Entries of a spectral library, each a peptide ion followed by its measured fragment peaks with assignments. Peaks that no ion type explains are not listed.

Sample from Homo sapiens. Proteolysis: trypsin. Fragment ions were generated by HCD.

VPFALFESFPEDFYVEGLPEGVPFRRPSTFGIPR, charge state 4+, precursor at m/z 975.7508
* 1431.721 [53] y25²⁺
* 1379.641 [54] b12
* 1261.178 [92] y22²⁺
* 1235.296 [373] y32³⁺
* 1186.273 [311] y31³⁺
* 1162.593 [507] y30³⁺
* 1124.898 [1000] y29³⁺
* 1106.105 [72] y20²⁺
* 1075.873 [588] y28³⁺
* 1070.863 [83] b28³⁺
* 1056.575 [106] y19²⁺
* 1038.530 [153] b9
* 1032.858 [607] y27³⁺
* 1020.524 [87] b9-H2O
* 1003.853 [340] y26³⁺
* 992.050 [112] y18²⁺
* 971.750 [159] prec-NH3⁴⁺ M+1
* 971.498 [121] prec-NH3⁴⁺
* 954.830 [785] y25³⁺
* 951.486 [707] y33⁴⁺ M+2
* 951.236 [582] y33⁴⁺ M+1
* 950.986 [256] y33⁴⁺
* 906.996 [220] y16²⁺
* 898.985 [82] y16-NH3²⁺ M+1
* 898.480 [63] y16-NH3²⁺
* 891.464 [106] b8
* 879.453 [55] y23³⁺
* 874.467 [67] y8
* 873.452 [68] b8-H2O
* 841.114 [154] y22³⁺
* 804.429 [214] b7
* 794.450 [67] y14²⁺ M+1
* 793.955 [60] y14²⁺
* 705.363 [151] PFALFE internal
* 675.387 [202] b6
* 661.703 [63] y18³⁺
* 576.317 [168] PFALF internal
* 529.636 [67] y14³⁺
* 528.318 [414] b5
* 500.323 [205] a5
* 429.249 [364] PFAL internal
* 415.233 [392] b4
* 387.239 [119] a4
* 344.196 [178] b3
* 342.130 [55] PED internal
* 316.165 [382] PFA internal
Posterior probability: 0.99

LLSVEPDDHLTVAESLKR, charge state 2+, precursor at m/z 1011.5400
* 1480.775 [986] y13
* 1383.736 [54] y12
* 1319.688 [57] b12
* 1268.682 [147] y11
* 1153.670 [286] y10
* 1016.607 [204] y9
* 1006.482 [49] b9
* 1003.037 [406] prec-NH3²⁺
* 1002.542 [266] prec-H2O²⁺
* 955.509 [106] y17²⁺ M+1
* 955.006 [60] y17²⁺
* 903.525 [313] y8
* 898.462 [483] y16²⁺
* 889.955 [56] y16-NH3²⁺
* 889.449 [45] y16-H2O²⁺
* 854.948 [130] y15²⁺
* 805.413 [212] y14²⁺
* 802.475 [57] y7
* 796.399 [202] y14-H2O²⁺
* 740.890 [1000] y13²⁺
* 731.885 [126] y13-H2O²⁺
* 703.413 [239] y6
* 634.849 [48] y11²⁺
* 632.377 [38] y5
* 542.319 [130] b5
* 524.309 [57] b5-H2O
* 503.329 [188] y4
* 429.235 [234] LSVE internal
* 413.275 [34] b4
* 395.264 [112] b4-H2O
* 328.113 [40] PDD internal
* 316.150 [104] SVE internal
* 314.207 [185] b3
* 296.196 [211] b3-H2O
* 227.175 [175] b2
* 201.123 [26] LS internal
* 199.180 [125] a2
* 187.108 [109] SV internal
* 175.119 [226] y1
* 159.113 [51] SV-CO internal
Posterior probability: 0.90

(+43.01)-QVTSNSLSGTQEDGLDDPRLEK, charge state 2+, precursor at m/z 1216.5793
* 2162.007 [15] y20
* 1772.855 [23] y16
* 1659.794 [99] y15
* 1572.746 [66] y14
* 1414.695 [28] y12
* 1208.075 [243] prec-NH3²⁺
* 1207.566 [60] prec-H2O²⁺
* 1131.042 [104] y21²⁺
* 1082.021 [74] y20²⁺ M+1
* 1081.512 [29] y20²⁺
* 1042.555 [155] y9
* 1030.984 [26] y19²⁺
* 930.451 [19] y17²⁺
* 860.410 [19] b8
* 757.426 [94] y6
* 755.367 [60] b7-H2O
* 660.293 [64] b6
* 642.393 [1000] y5
* 441.213 [23] b4-H2O
* 372.188 [54] b3
* 271.140 [56] b2
* 172.072 [66] b1
Posterior probability: 0.99

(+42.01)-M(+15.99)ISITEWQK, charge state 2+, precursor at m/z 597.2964
* 1004.539 [239] y8
* 987.510 [17] y8-NH3
* 891.455 [347] y7
* 874.436 [23] y7-NH3
* 873.439 [22] y7-H2O
* 804.423 [147] y6
* 691.339 [229] y5
* 590.292 [66] y4
* 572.282 [24] y4-H2O
* 565.296 [44] prec-CH4SO²⁺
* 545.235 [21] TEWQ internal
* 485.244 [29] b4-H2O
* 461.250 [144] y3
* 431.212 [36] SITE internal
* 417.177 [32] TEW internal
* 390.169 [41] b3
* 372.158 [108] b3-H2O
* 326.170 [36] b3-CH4SO
* 315.144 [67] WQ internal
* 303.137 [81] b2
* 302.171 [15] SIT internal
* 284.162 [15] SIT-H2O internal
* 275.171 [59] y2
* 275.142 [33] a2
* 258.144 [67] y2-NH3
* 257.161 [48] y2-H2O
* 231.098 [22] TE internal
* 201.123 [69] IS internal
* 190.053 [1000] b1
* 173.128 [55] IS-CO internal
* 162.058 [79] a1
* 159.091 [63] W immonium
* 147.112 [49] y1
* 130.086 [29] y1-NH3
* 129.102 [32] y1-H2O
Posterior probability: 0.99

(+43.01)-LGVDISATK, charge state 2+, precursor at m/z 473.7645
* 790.429 [1000] y8
* 773.405 [57] y8-NH3
* 772.423 [55] y8-H2O
* 733.409 [197] y7
* 634.339 [685] y6
* 616.329 [53] y6-H2O
* 519.312 [222] y5
* 406.229 [245] y4
* 388.217 [35] y4-H2O
* 387.205 [38] y8-NH3²⁺
* 385.209 [51] GVDI internal
* 319.196 [87] y3
* 285.192 [54] a3
* 272.124 [64] GVD internal
* 248.160 [108] y2
* 229.118 [45] DI internal
* 215.103 [20] VD internal
* 214.118 [214] b2
* 201.123 [80] IS internal
* 173.128 [34] IS-CO internal
* 173.092 [73] AT internal
* 157.097 [197] b1
* 147.113 [125] y1
Posterior probability: 0.99